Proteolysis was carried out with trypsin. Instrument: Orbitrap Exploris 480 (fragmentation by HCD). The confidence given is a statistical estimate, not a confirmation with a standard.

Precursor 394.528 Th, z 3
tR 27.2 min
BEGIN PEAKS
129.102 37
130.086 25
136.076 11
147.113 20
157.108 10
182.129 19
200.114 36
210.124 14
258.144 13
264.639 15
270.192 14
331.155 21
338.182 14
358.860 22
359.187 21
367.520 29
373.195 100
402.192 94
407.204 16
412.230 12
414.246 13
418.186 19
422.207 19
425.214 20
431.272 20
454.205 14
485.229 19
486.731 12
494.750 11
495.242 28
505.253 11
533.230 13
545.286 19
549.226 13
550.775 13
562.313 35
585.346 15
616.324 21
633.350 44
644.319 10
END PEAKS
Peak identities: 147.113 y1 +K; 431.272 y3 +RQ; 562.313 y4 +M; 633.350 y5 +A; 200.114 b1 +[+43.0058]-R; 331.155 b2 +M; 402.192 b3 +A; 549.226 b4 +M[+15.9949]; 454.205 b7++ +AMR; 129.102 y1-H2O; 130.086 y1-NH3; 258.144 y2-NH3; 414.246 y3-NH3; 545.286 y4-NH3; 616.324 y5-NH3; 485.229 b4-CH4SO; 373.195 precursor-CH4SO+++; 359.187 AMR internal
Peptide: [+43.0058]-RMAM[+15.9949]AMRQK
Posterior probability: 85%
Modified residues: carbamylation on the N-terminus and oxidation on M4
Molecular formula: C45H84N18O13S3
Theoretical neutral mass: 1180.5627 Da
Explained intensity: 62%
Bonds covered: 8 of 8
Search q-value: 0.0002
Precursor neutral mass: 1180.562 Da